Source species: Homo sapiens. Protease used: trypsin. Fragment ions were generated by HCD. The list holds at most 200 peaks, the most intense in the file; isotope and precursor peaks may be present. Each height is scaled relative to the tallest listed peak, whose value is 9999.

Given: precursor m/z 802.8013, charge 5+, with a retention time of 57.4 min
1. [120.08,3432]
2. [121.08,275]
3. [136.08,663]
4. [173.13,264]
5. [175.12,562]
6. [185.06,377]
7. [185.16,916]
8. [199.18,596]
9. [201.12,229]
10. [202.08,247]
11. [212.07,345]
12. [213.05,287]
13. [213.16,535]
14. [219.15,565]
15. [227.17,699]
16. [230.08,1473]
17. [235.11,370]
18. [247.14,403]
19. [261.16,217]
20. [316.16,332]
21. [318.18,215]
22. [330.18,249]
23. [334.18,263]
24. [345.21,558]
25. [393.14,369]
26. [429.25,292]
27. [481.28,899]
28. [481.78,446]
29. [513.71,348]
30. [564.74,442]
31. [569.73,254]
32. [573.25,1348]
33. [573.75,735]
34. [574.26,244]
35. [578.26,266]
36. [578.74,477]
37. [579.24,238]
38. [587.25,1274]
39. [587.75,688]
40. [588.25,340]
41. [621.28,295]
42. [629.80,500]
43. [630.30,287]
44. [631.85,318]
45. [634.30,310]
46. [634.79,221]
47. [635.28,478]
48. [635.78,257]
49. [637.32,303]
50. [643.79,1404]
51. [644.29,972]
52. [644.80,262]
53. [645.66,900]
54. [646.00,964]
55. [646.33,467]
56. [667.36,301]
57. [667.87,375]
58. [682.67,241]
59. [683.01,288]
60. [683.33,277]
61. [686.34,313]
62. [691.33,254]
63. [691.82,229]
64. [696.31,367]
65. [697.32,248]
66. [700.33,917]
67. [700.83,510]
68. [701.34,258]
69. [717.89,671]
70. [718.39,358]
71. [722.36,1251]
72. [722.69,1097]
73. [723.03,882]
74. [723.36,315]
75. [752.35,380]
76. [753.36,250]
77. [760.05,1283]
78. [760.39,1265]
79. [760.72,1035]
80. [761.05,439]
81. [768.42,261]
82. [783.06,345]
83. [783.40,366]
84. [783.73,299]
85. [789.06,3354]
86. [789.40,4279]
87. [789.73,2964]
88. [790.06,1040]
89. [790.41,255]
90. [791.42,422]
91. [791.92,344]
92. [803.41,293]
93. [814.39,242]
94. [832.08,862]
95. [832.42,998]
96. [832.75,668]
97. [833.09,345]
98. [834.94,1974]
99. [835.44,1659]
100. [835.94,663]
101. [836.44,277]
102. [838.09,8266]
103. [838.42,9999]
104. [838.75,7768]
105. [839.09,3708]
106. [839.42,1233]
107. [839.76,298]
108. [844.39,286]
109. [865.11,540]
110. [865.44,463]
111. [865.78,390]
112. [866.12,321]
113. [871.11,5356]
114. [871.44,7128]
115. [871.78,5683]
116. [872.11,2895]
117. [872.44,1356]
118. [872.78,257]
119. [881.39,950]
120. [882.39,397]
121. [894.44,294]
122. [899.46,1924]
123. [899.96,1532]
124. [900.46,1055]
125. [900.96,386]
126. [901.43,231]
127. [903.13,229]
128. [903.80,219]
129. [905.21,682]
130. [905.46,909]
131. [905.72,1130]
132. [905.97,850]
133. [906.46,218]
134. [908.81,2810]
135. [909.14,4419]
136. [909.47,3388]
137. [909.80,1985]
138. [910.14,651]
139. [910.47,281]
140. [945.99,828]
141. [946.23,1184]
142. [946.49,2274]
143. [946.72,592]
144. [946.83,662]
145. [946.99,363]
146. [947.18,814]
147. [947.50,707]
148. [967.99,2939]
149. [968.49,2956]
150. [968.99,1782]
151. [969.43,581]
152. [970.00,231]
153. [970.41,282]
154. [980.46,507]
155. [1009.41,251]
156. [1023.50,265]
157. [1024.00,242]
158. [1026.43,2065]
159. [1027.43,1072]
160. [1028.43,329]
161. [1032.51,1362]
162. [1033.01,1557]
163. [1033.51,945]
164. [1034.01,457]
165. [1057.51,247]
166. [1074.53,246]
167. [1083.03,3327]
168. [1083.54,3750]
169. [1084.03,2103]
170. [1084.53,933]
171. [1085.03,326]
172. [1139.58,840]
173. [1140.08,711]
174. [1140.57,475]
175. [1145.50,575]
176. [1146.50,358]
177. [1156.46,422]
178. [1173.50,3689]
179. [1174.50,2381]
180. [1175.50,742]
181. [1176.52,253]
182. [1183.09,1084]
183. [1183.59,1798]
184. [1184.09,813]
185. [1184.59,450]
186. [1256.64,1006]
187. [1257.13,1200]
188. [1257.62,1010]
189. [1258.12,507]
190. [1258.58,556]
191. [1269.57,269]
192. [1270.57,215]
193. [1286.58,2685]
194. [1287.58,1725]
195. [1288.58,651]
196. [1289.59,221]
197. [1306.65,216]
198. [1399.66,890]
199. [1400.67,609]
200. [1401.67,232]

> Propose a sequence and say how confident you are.
DNYFRSGEGFLLVFSITEHESFTATAEFREQILR
P(correct): 99%

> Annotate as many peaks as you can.
838.42 -> y(21)+++ isotope | 838.09 -> y(21)+++ | 838.75 -> y(21)+++ 2nd isotope | 871.44 -> y(22)+++ isotope | 871.78 -> y(22)+++ 2nd isotope | 871.11 -> y(22)+++ | 909.14 -> y(23)+++ isotope | 789.40 -> y(20)+++ isotope | 1083.54 -> y(18)++ isotope | 839.09 -> y(21)+++ 3rd isotope | 1173.50 -> b(10)+ | 120.08 -> Imm-F | 909.47 -> y(23)+++ 2nd isotope | 789.06 -> y(20)+++ | 1083.03 -> y(18)++ | 789.73 -> y(20)+++ 2nd isotope | 968.49 -> y(16)++ isotope | 967.99 -> y(16)++ | 872.11 -> y(22)+++ 3rd isotope | 908.81 -> y(23)+++ | 1286.58 -> b(11)+ | 1174.50 -> b(10)+ isotope | 1084.03 -> y(18)++ 2nd isotope | 1026.43 -> b(9)+ | 909.80 -> y(23)+++ 3rd isotope | 834.94 -> y(14)++ | 899.46 -> y(15)++ | 1183.59 -> y(20)++ isotope | 968.99 -> y(16)++ 2nd isotope | 1287.58 -> b(11)+ isotope | 835.44 -> y(14)++ isotope | 1033.01 -> y(17)++ isotope | 899.96 -> y(15)++ isotope | 230.08 -> b(2)+ | 643.79 -> b(11)++ | 1032.51 -> y(17)++ | 760.05 -> y(19)+++ | 587.25 -> b(10)++ | 760.39 -> y(19)+++ isotope | 722.36 -> y(18)+++ | 722.69 -> y(18)+++ isotope | 1183.09 -> y(20)++ | 1027.43 -> b(9)+ isotope | 900.46 -> y(15)++ 2nd isotope | 790.06 -> y(20)+++ 3rd isotope | 760.72 -> y(19)+++ 2nd isotope | 1256.64 -> y(21)++ | 644.29 -> b(11)++ isotope | 646.00 -> y(16)+++ isotope | 1033.51 -> y(17)++ 2nd isotope | 1084.53 -> y(18)++ 3rd isotope | 700.33 -> b(12)++ | 185.16 -> int. LV-CO | 645.66 -> y(16)+++ | 481.28 -> y(7)++ | 1399.66 -> b(12)+ | 723.03 -> y(18)+++ 2nd isotope | 1139.58 -> y(19)++ | 1184.09 -> y(20)++ 2nd isotope | 1175.50 -> b(10)+ 2nd isotope | 1140.08 -> y(19)++ isotope | 227.17 -> int. LL | 587.75 -> b(10)++ isotope | 717.89 -> y(12)++ | 136.08 -> Imm-Y | 835.94 -> y(14)++ 2nd isotope | 1288.58 -> b(11)+ 2nd isotope | 1400.67 -> b(12)+ isotope | 199.18 -> int. LL-CO | 1145.50 -> a(10)+ | 219.15 -> int. VF-CO | 175.12 -> y(1)+ | 1258.58 -> a(11)+ | 213.16 -> int. LV | 700.83 -> b(12)++ isotope | 635.28 -> b(11)-NH3++ | 578.74 -> b(10)-NH3++ | 646.33 -> y(16)+++ 2nd isotope | 1034.01 -> y(17)++ 3rd isotope | 1184.59 -> y(20)++ 3rd isotope | 481.78 -> y(7)++ isotope | 761.05 -> y(19)+++ 3rd isotope | 1156.46 -> b(10)-NH3+ | 791.42 -> y(13)++ | 247.14 -> int. VF | 900.96 -> y(15)++ 3rd isotope | 667.87 -> y(11)++ isotope | 235.11 -> int. FS | 393.14 -> b(3)+ | 696.31 -> b(5)+ | 718.39 -> y(12)++ isotope | 1146.50 -> a(10)+ isotope | 513.71 -> b(9)++ | 212.07 -> b(2)-H2O+ | 791.92 -> y(13)++ isotope | 316.16 -> int. VFS-H2O | 1028.43 -> b(9)+ 2nd isotope | 631.85 -> y(10)++ | 723.36 -> y(18)+++ 3rd isotope | 667.36 -> y(11)++ | 213.05 -> b(2)-NH3+ | 836.44 -> y(14)++ 3rd isotope | 121.08 -> Imm-F isotope | 1023.50 -> y(17)-H2O++ | 173.13 -> int. SI-CO | 334.18 -> int. VFS | 644.80 -> b(11)++ 2nd isotope | 701.34 -> b(12)++ 2nd isotope | 635.78 -> b(11)-NH3++ isotope | 691.33 -> b(12)-H2O++ | 1009.41 -> b(9)-NH3+ | 202.08 -> a(2)+ | 814.39 -> b(14)-H2O++ | 1024.00 -> y(17)-H2O++ isotope | 579.24 -> b(10)-NH3++ isotope | 1401.67 -> b(12)+ 2nd isotope | 201.12 -> int. SI | 634.79 -> b(11)-H2O++ | 1289.59 -> b(11)+ 3rd isotope | 261.16 -> int. FL | 318.18 -> int. GFL

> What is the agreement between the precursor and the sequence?
The mass error is +1.4 ppm, as the calculated m/z is 802.8002.

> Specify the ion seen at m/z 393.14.
m/z 393.14, ion b(3)+, the first 3 residues (DNY), charge 1+.

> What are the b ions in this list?
b2, b3, b5, b9, b10, b11 and b12.